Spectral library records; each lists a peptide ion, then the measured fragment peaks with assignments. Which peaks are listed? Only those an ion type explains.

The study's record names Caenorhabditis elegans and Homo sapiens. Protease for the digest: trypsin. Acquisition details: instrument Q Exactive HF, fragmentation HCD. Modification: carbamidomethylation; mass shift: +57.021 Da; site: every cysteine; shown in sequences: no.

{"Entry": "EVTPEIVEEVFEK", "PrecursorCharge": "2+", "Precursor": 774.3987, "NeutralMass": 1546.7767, "moz": [1319.665,1218.623,1121.577,992.530,879.446,780.379,762.363,697.341,669.345,660.341,651.336,633.323,609.817,600.811,568.299,522.294,505.229,471.247,441.235,439.255,423.224,409.213,376.187,358.160,340.187,330.167,328.150,312.155,310.139,277.118,276.156,259.093,258.145,229.118,227.103,211.108,201.124,199.108,181.097,171.113,147.113,130.087,129.102,120.081], "relInt": [63,337,191,355,437,291,45,192,47,47,177,43,260,36,110,201,53,73,45,153,340,47,41,153,411,89,175,410,66,59,125,78,102,598,988,236,1000,484,46,80,182,76,104,90], "assignment": ["y11","y10","y9","y8","y7","y6","y6-H2O","internal PEIVEE","b6","y11++","y5","y5-H2O","y10++","y10-H2O++","internal PEIVE","y4","internal EEVF","internal EIVE","internal TPEI","internal PEIV","y3","b4-H2O","internal EVF","internal VEE","internal PEI","b3","internal TPE","b3-H2O","internal TPE-H2O","internal FE","y2","internal EE","y2-H2O","b2","internal PE","b2-H2O","a2","internal TP","internal TP-H2O","internal TP-CO","y1","y1-NH3","y1-H2O","F immonium"]}
P(correct): 0.99

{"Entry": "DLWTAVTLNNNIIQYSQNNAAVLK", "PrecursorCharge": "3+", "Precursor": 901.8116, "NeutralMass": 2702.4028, "moz": [1348.724,1331.699,1235.640,1218.613,1107.580,1090.553,944.519,882.481,857.487,840.465,787.401,729.428,686.352,615.388,609.322,587.284,569.274,516.246,501.341,498.238,456.222,430.303,415.198,359.266,343.135,342.178,288.137,272.159,270.125,260.197,242.150,229.119,229.093,228.135,215.140,201.124,187.145], "relInt": [801,122,756,438,993,153,1000,151,246,182,134,389,266,218,181,310,876,313,253,474,395,365,458,353,302,223,168,170,237,654,355,413,477,185,148,749,136], "assignment": ["y12","y12-NH3","y11","y11-NH3","y10","y10-NH3","y9","b8-H2O","y8","y8-NH3","b7","y7","b6","y6","y11-H2O++","b5","b5-H2O","b4","y5","b4-H2O","internal LNNN","y4","b3","y3","internal NNN","internal LNN","internal WT","internal TAV","internal WT-H2O","y2","internal IQ","b2","internal NN","internal LN","internal TL","a2","internal TL-CO"]}
P(correct): 0.99

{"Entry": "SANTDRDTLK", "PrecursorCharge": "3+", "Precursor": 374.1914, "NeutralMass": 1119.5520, "moz": [747.401,632.374,517.268,488.208,481.748,473.235,472.744,424.727,361.244,316.690,260.197,186.088,159.077,158.093,147.113,141.066,131.082,130.087,129.102,88.040,87.056,86.097,84.081], "relInt": [35,28,66,30,170,88,39,70,41,23,41,36,274,20,421,44,1000,376,334,60,214,329,270], "assignment": ["y6","y5","y9++","internal TDRD","y8++","y8-NH3++","y8-H2O++","y7++","y3","y5++","y2","internal AN","b2","internal AN-CO","y1","b2-H2O","a2","y1-NH3","y1-H2O","D immonium","N immonium","L/I immonium","K-NH3 immonium"]}
P(correct): 0.99